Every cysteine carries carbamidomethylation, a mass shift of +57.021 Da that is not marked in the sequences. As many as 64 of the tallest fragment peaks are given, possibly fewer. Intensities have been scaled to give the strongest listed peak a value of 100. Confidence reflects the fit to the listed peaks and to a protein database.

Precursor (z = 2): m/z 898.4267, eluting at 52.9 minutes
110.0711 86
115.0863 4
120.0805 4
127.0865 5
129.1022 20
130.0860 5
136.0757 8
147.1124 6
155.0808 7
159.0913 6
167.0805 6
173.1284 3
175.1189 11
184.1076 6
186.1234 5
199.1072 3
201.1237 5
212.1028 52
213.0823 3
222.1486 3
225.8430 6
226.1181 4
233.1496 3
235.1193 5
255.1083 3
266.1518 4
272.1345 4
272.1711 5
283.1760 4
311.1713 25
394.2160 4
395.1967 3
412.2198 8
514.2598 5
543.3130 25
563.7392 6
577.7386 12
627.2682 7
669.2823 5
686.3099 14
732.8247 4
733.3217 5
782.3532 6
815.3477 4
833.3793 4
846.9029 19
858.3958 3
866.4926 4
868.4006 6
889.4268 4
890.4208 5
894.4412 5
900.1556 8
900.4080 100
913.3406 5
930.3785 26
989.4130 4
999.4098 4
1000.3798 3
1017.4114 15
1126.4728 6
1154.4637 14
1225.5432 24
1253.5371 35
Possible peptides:
1. RDLEGDEDSHVPNVTL (0.99)
Backbone bonds with an ion: 10 of 15
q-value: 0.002
Source protein: Protein polybromo-1 (PBRM1, Q86U86)
Peptide ends: one end was not made by the enzyme
Peak identities: 233.1496 y2, 543.3130 y5, 272.1345 b2, 514.2598 b4, 686.3099 b6, 815.3477 b7, 930.3785 b8, 1017.4114 b9, 1154.4637 b10, 577.7386 b10^2, 1253.5371 b11, 627.2682 b11^2, 732.8247 b13^2, 782.3532 b14^2, 255.1083 b2-NH3, 669.2823 b6-NH3, 1000.3798 b9-NH3, 989.4130 a9, 1126.4728 a10, 1225.5432 a11, 889.4268 precursor-H2O^2, 311.1713 internal VPN, 412.2198 internal PNVT, 110.0711 imm H, 733.3217 b13^2 M+1

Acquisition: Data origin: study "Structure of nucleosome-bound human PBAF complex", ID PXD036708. The sample material stems from Homo sapiens. Experimental condition: strain: Expi293F; material: purified recombinant PBAF complex bound to acetylated nucleosome; treatment: DSS cross-linking with ADP-BeF3. Digestion: trypsin. Peptides were fragmented with HCD and the spectra were recorded on Q Exactive.